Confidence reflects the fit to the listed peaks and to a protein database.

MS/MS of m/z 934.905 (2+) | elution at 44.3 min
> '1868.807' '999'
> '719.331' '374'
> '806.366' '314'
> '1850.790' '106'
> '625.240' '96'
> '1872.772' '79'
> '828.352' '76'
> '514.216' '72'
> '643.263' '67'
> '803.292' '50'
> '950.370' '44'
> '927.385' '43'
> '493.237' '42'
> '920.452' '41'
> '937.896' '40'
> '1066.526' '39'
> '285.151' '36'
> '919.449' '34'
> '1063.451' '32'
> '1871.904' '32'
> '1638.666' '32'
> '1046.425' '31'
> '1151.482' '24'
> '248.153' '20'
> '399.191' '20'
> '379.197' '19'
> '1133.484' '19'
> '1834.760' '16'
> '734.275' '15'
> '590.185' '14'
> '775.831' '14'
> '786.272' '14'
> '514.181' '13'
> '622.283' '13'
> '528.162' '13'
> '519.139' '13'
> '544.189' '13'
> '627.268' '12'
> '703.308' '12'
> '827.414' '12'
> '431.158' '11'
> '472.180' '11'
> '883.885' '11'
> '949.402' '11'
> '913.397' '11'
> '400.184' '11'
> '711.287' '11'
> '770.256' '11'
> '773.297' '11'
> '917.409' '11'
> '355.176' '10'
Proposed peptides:
#1 VNANDEC(+57.02)FLSPENMTK [0.99]
Mods: carbamidomethylation on C7
Calculated mass: 1867.8080 Da
Explained intensity: 79%
Backbone bonds with an ion: 12 of 15
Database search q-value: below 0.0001
Residues whose order the peaks leave open: V1-N2, M14-K16
Fragment ions:
- y3 +MTK, 379.197
- y4 +N, 493.237
- y5 +E, 622.283
- y6 +P, 719.331
- y7 +S, 806.366
- y8 +L, 919.449
- y9 +F, 1066.526
- y14 2+, 828.352
- b3 +VNA, 285.151
- b4 +N, 399.191
- b5 +D, 514.216
- b6 +E, 643.263
- b7 +C(+57.02), 803.292
- b8 +F, 950.370
- b9 +L, 1063.451
- y14-NH3, 1638.666
- b6-H2O, 625.240
- b7-NH3, 786.272
- b9-NH3, 1046.425
- prec, 1868.807
- internal PENM, 472.180

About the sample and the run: Cleaved with trypsin.